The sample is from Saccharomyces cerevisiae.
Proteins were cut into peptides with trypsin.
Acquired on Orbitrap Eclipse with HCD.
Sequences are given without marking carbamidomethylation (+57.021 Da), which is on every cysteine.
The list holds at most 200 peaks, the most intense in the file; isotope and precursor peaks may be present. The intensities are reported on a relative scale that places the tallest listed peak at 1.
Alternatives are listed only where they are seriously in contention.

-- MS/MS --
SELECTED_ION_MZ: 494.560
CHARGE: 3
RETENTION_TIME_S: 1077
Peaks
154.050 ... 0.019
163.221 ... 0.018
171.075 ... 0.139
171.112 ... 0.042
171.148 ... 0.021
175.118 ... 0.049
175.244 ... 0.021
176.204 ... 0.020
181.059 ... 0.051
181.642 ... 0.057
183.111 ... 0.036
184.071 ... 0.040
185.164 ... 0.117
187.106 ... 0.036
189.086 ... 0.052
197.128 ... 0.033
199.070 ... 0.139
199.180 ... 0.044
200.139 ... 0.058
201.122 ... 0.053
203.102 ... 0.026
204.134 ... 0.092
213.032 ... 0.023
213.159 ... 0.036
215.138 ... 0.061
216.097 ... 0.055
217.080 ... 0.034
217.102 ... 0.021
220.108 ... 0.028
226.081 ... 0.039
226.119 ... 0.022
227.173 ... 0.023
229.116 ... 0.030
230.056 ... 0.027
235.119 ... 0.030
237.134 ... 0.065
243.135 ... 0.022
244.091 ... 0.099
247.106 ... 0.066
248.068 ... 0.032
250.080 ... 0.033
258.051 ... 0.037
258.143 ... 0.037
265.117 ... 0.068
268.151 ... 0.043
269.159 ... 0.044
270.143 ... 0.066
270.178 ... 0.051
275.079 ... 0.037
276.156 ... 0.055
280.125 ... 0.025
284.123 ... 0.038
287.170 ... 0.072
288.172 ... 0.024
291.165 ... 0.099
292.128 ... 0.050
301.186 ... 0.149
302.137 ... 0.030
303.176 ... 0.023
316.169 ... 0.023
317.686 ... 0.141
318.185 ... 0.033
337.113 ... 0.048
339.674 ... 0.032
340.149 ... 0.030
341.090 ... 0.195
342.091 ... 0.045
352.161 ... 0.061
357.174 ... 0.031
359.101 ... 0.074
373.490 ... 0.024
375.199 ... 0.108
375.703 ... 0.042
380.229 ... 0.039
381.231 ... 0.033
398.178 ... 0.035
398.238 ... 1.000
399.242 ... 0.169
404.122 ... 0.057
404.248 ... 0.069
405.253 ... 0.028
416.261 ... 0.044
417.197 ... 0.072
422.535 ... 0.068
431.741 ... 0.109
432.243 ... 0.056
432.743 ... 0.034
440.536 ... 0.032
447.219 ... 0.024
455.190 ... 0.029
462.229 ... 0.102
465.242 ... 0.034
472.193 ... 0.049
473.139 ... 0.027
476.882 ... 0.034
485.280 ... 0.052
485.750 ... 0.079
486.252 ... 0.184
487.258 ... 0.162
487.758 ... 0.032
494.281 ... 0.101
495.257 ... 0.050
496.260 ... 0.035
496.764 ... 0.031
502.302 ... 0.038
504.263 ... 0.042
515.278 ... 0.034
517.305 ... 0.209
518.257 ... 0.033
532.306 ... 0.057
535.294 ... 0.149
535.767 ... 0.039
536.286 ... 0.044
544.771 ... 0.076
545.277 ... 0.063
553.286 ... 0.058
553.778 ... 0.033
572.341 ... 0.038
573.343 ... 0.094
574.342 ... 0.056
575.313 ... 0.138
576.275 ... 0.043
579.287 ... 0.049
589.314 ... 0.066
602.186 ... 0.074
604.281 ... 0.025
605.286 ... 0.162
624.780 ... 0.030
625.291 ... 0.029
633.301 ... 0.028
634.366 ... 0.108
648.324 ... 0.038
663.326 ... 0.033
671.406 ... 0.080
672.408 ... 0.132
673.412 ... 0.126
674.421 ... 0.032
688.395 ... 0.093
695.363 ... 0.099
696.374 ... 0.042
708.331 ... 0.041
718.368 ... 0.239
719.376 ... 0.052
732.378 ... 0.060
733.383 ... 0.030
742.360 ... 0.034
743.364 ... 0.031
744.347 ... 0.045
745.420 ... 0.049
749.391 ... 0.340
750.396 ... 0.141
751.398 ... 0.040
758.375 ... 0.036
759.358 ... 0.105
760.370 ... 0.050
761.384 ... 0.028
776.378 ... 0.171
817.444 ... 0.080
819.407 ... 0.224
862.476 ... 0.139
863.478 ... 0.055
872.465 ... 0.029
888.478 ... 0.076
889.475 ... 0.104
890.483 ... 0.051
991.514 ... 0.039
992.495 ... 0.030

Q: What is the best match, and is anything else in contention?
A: ESCNEIDVHPPGK (confidence 99%)

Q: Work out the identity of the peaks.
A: 398.238 -> y4, 749.391 -> y7, 399.242 -> y4 13C, 535.294 -> y5, 301.186 -> y3, 750.396 -> y7 13C, 317.686 -> y6^2+, 862.476 -> y8, 199.070 -> b2-H2O, 431.741 -> y8^2+, 634.366 -> y6, 375.199 -> y7^2+, 204.134 -> y2, 544.771 -> y10-NH3^2+, 359.101 -> b3-H2O, 602.186 -> b5-H2O, 422.535 -> y11^3+, 545.277 -> y10-NH3^2+ 13C, 352.161 -> internal DVH, 553.286 -> y10^2+, 404.122 -> internal CNE, 432.243 -> y8^2+ 13C, 863.478 -> y8 13C, 189.086 -> a2, 268.151 -> y5^2+, 375.703 -> y7^2+ 13C, 751.398 -> y7 13C2, 991.514 -> y9, 380.229 -> y4-H2O, 187.106 -> y2-NH3, 432.743 -> y8^2+ 13C2, 217.080 -> b2, 465.242 -> internal IDVH, 318.185 -> y6^2+ 13C, 357.174 -> internal NEI, 624.780 -> y11-NH3^2+, 633.301 -> y11^2+, 473.139 -> b4-H2O